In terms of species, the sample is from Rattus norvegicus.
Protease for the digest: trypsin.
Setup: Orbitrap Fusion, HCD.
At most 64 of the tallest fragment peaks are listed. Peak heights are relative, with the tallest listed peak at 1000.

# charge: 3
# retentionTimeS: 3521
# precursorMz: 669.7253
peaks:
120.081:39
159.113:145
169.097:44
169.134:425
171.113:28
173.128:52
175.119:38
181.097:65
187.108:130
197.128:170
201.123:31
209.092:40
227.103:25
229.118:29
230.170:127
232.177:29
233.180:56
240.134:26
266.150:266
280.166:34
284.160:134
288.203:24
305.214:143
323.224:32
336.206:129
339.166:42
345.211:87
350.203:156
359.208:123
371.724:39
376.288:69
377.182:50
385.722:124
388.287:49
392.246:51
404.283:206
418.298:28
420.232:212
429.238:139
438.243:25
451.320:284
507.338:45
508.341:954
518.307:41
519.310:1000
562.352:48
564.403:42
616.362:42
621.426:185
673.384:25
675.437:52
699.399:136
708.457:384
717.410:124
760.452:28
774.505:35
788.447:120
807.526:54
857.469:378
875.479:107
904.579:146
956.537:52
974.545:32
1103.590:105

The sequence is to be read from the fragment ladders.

The 3+ precursor ion, m/z 669.7253, has neutral mass 2006.154 Da.

y series (read from the C-terminus; start 19.018, water plus a proton):
y1 451.320: +432.302 = K(+304.21)
y2 508.341: +57.021 = G
y3 621.426: +113.085 = L/I
y4 708.457: +87.031 = S
y5 807.526: +99.069 = V
y6 904.579: +97.053 = P
Mass difference, last y ion to MH+: 1102.58 = a gap, left open

The b ions, taken from the N-terminus, build up from a proton (1.007):
b1 404.283: +403.276 = V with the terminal +304.21
b2 519.310: +115.027 = D
b3 616.362: +97.052 = P
b4 717.410: +101.048 = T
b5 788.447: +71.037 = A
b6 875.479: +87.032 = S
b7 974.545: +99.066 = V
b8 1103.590: +129.045 = E

The assignment is [TMTpro]-VDPTASVEPVSLGK[TMTpro], and calculation gives its mass as 2006.155 Da. The mass differences alone cannot distinguish L from I.

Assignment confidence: 0.99
Marked peaks: 159.113 (int(SV-CO)), 169.097 (int(SV-H2O)), 169.134 (int(PV-CO)), 171.113 (int(LG)), 173.128 (int(SL-CO)), 187.108 (int(SV)), 197.128 (int(PV)), 201.123 (int(SL)), 209.092 (int(EP-H2O)), 227.103 (int(EP)), 229.118 (int(VE)), 266.150 (int(PVS-H2O)), 284.160 (int(PVS)), 305.214 (intact tag), 376.288 (a1), 404.283 (b1), 451.320 (y1), 508.341 (y2), 519.310 (b2), 616.362 (b3), 621.426 (y3), 699.399 (b4-H2O), 708.457 (y4), 717.410 (b4), 760.452 (a5), 788.447 (b5), 807.526 (y5), 857.469 (b6-H2O), 875.479 (b6), 904.579 (y6), 956.537 (b7-H2O), 974.545 (b7), 1103.590 (b8)